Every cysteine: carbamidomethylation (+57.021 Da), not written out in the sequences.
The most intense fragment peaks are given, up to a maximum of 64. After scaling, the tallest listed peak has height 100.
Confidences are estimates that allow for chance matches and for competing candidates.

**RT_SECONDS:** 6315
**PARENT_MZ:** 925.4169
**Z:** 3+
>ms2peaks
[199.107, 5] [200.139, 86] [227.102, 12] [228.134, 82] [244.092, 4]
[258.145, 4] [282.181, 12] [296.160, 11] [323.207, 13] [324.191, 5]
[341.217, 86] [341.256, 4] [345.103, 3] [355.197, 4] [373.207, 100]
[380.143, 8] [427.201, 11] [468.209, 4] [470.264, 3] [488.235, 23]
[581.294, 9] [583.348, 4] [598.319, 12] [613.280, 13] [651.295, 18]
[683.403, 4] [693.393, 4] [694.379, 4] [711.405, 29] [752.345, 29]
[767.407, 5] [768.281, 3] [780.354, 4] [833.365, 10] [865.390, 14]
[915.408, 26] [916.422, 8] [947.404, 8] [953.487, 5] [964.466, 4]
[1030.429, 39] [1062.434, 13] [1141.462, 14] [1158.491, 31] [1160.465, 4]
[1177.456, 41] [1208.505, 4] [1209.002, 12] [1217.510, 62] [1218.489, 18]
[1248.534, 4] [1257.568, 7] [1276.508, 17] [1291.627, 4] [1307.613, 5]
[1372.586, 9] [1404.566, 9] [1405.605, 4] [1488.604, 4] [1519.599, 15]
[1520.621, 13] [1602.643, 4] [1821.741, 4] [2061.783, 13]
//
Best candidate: NLIPPTMWGYNDDVQDYTYDPEK 99%
Formula: C125H176N28O42S | Precursor mass error: +2.6 ppm | Cleavages seen: 13 of 22 | Protein: Dipeptide-binding protein (dppA, P23847) | Position in protein: 336-358 | Protein's organism: Escherichia coli | Measured neutral mass: 2773.229 Da
Fragment annotation:
y3 +PEK 373.21
y4 +D 488.24
y5 +Y 651.30
y6 +T 752.35
y7 +Y 915.41
y8 +D 1030.43
y9 +Q 1158.49
y10 +V 1257.57
y11 +D 1372.59
y15 1821.74
y20(2+) 1217.51
b2 +NL 228.13
b3 +I 341.22
b7 767.41
b8 +W 953.49
y2-H2O 258.15
y3-H2O 355.20
y9-NH3 1141.46
y19-NH3(2+) 1160.47
y20-H2O(2+) 1208.51
y20-NH3(2+) 1209.00
b3-H2O 323.21
b3-NH3 324.19
a2 200.14
internal PT 199.11
internal PE 227.10
internal QD 244.09
internal PPT 296.16
internal NDD 345.10
internal DYT 380.14
internal PPTM 427.20
internal PPTMW 613.28

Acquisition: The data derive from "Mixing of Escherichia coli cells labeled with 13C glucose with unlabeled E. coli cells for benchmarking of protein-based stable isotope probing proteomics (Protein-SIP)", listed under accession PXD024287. Biological source: Escherichia coli. Recorded for this sample: strain: K-12; material: cell pellet; medium: M9 minimal medium with glucose. Protease for the digest: trypsin. The mass spectrometer used was Q Exactive Plus, with HCD as the fragmentation method.